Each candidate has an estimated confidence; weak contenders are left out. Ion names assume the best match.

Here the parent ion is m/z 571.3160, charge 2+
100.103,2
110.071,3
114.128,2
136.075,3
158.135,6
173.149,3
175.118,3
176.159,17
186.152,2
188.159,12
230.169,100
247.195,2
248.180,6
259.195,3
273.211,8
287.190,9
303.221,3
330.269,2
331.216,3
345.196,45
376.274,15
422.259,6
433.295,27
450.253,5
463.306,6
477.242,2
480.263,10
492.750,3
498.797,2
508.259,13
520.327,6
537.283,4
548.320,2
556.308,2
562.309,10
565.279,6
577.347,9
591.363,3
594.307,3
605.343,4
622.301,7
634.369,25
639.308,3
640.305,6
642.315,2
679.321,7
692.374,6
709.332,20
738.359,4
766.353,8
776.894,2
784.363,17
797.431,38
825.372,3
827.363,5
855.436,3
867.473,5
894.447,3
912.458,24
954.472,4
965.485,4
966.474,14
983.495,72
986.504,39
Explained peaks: y1 +K(+229.16) = 376.274, y2 +S = 463.306, y3 +G = 520.327, y4 +G = 577.347, y5 +G = 634.369, y6 +Y = 797.431, b1 +(+229.16)-D = 345.196, b2 +Y = 508.259, b3 +G = 565.279, b4 +G = 622.301, b5 +G = 679.321, b6 +S = 766.353, a2 = 480.263, a3 = 537.283, a4 = 594.307, a6 = 738.359, precursor-H2O²⁺ = 562.309, Imm-Y = 136.075, tag ion = 230.169
Likeliest peptide: (+229.16)-DYGGGSK(+229.16), probability 99%
Chemical formula: C44[13C]8H82N10[15N]2O16 | Cleavages seen: 6 of 6 | From protein: RRM domain-containing protein (NEMVEDRAFT_v1g246169, A7SMA3) | Residues: 243-249 | Species: Nematostella vectensis | Observed mass: 1140.617 Da | Residues whose order the peaks leave open: none

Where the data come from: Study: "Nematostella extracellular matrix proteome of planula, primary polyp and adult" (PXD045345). Sample: Nematostella vectensis. Conditions of this sample: material: decellularized mesoglea (extracellular matrix). Proteolysis was carried out with trypsin. Spectra from Q Exactive.